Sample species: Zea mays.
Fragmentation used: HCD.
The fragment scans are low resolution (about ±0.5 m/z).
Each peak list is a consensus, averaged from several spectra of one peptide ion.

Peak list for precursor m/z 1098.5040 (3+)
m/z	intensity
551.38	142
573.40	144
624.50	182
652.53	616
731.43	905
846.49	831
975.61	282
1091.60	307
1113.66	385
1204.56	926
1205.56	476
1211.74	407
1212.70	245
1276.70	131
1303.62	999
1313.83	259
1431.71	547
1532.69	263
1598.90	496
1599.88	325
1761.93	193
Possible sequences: {"RSENMIDEDNVQTYGNDTVEASNSIHQVK": "90%"}
Calculated monoisotopic mass: 3292.4902 Da; Order not shown by the fragments: R1-I6, D9-N10, G15-T18, E20-S24, I25-K29
Assigned peaks:
624.50  y5
1211.74  y11
1598.90  y15
1761.93  y16
731.43  b6
846.49  b7
975.61  b8
1204.56  b10
1303.62  b11
652.53  b11++
1431.71  b12
1532.69  b13
1091.60  b19++
1205.56  b10 iso1
1212.70  y11 iso1
1599.88  y15 iso1